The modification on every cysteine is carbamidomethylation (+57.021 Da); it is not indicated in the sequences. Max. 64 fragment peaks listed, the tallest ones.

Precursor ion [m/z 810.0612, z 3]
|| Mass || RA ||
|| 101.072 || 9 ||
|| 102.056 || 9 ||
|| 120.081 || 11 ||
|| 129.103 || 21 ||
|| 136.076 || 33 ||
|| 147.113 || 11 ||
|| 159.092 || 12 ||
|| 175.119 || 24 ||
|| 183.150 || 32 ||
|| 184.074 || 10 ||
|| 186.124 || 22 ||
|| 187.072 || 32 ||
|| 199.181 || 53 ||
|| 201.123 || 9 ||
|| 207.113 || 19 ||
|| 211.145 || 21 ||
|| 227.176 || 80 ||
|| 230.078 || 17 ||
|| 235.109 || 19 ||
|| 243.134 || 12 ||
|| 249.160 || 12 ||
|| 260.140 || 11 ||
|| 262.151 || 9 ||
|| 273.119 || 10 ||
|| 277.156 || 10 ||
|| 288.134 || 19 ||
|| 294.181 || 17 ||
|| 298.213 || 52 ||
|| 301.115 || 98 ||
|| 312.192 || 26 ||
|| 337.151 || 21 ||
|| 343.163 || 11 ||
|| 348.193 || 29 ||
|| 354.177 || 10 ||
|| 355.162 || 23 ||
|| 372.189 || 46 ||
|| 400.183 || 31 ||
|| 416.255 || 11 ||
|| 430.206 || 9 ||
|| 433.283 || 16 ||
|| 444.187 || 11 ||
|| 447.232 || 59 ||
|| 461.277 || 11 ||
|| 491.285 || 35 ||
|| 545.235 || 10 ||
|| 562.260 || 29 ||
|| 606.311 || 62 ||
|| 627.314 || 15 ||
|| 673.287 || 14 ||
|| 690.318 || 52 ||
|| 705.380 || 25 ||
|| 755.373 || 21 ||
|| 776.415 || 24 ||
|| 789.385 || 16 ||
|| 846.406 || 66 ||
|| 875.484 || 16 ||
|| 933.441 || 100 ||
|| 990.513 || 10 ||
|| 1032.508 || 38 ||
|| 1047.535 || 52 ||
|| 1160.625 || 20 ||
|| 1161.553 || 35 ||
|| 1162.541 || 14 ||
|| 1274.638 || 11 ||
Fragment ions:
175.12 y1
262.15 y2
447.23 y4
562.26 y5
690.32 y6
789.39 y7
846.41 y8
933.44 y9
1032.51 y10
1161.55 y11
1274.64 y12
187.07 b2
301.12 b3
400.18 b4
430.21 y4-NH3
545.24 y5-NH3
673.29 y6-NH3
337.15 y6-NH3^2
273.12 a3
372.19 a4
183.15 int PI-CO
211.15 int PI
230.08 int DN
243.13 int IE
260.14 int TW-CO
288.13 int TW
294.18 int PIT-H2O
312.19 int PIT
343.16 int VQD
444.19 int WEQ
627.31 int PITWE
755.37 int PITWEQ
101.07 immonium Q
102.06 immonium E
159.09 immonium W
Best match: ADNVPITWEQIEVSGVQDNASR
ID confidence: almost certain, 99%
Molecular formula: C103H162N30O38; Error: -2.0 ppm; Intensity explained: 57%; Bonds covered: 14 of 21; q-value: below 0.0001; Source protein: Isocitrate dehydrogenase [NAD] subunit 1, mitochondrial (tca-6, Q7SFV4); Taxon: Neurospora crassa; Precursor neutral mass: 2427.162 Da; Residues whose order the peaks leave open: A1-D2, P5-Q10, N19-A20

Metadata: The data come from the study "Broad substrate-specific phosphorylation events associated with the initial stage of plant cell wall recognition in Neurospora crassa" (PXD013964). Sample organism: Neurospora crassa. Sample details: strain: FGSC 2489; genotype: wild type; medium: Vogel's salts, pre-grown on 2% sucrose; treatment: D-xylose; dose: 2 mM; time: 2 minute. The peptides result from digestion with trypsin. The measurements were made on Q Exactive.